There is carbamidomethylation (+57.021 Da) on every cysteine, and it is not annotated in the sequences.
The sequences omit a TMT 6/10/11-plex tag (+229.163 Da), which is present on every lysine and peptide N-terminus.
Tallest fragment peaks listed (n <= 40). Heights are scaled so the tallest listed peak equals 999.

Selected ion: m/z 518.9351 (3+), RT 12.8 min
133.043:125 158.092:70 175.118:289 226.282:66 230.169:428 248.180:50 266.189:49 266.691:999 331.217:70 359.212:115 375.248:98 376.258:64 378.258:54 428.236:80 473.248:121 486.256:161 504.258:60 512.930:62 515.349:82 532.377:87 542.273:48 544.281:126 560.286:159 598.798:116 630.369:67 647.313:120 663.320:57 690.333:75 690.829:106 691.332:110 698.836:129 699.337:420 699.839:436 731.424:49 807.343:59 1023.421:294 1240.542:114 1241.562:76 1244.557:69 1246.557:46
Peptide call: ENSSCTDKR [99%]
Modified residues: only the fixed ones
Theoretical neutral mass: 1553.7874 Da
Taxon: Homo sapiens
Measured neutral mass: 1553.783 Da
Identified fragments: 175.118 [y1], 532.377 [y2], 266.691 [y2++], 598.798 [y8++], 359.212 [b1], 473.248 [b2], 560.286 [b3], 647.313 [b4], 807.343 [b5], 1023.421 [b7], 158.092 [y1-NH3], 515.349 [y2-NH3], 630.369 [y3-NH3], 731.424 [y4-NH3], 542.273 [b3-H2O], 331.217 [a1], 512.930 [precursor-H2O+++], 133.043 [imm C(cam)], 230.169 [tag ion]

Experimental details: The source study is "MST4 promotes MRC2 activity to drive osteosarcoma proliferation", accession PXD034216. Sampled organism(s): Homo sapiens. Experimental condition: strain: SaOS-2; material: osteosarcoma cells; tmt mix: MST4 overexpression and empty vector control, three replicates each. The digest was prepared with trypsin. MS/MS on Orbitrap Fusion, fragmentation by HCD.